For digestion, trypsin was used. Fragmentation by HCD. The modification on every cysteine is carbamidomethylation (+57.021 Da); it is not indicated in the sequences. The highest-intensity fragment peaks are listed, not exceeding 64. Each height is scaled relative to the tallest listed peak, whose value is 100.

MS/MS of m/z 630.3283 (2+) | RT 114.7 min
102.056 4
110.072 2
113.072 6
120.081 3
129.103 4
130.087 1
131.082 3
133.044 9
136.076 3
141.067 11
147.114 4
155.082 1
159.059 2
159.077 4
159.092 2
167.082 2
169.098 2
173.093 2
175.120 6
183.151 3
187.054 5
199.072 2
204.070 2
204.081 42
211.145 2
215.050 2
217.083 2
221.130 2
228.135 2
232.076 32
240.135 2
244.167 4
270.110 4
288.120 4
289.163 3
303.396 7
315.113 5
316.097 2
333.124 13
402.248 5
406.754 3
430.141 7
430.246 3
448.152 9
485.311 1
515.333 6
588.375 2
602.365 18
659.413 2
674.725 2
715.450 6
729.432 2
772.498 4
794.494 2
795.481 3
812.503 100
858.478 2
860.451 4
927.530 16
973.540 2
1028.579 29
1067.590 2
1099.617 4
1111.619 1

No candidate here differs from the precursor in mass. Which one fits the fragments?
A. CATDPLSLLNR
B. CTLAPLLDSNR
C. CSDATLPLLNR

The answer is CATDPLSLLNR, option A.

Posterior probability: 99%
Fragment assignments:
  133.04 a1
  155.08 internal AT-H2O
  173.09 internal AT
  175.12 y1
  183.15 internal PL-CO
  199.07 internal TD-H2O
  204.08 a2
  211.15 internal PL
  217.08 internal TD
  228.14 internal LN
  232.08 b2
  270.11 internal ATD-H2O
  288.12 internal ATD
  289.16 y2
  315.11 b3-H2O
  333.12 b3
  402.25 y3
  406.75 y7²⁺
  430.14 b4-H2O
  448.15 b4
  515.33 y4
  602.37 y5
  715.45 y6
  794.49 y7-H2O
  795.48 y7-NH3
  812.50 y7
  927.53 y8
  1028.58 y9
  1099.62 y10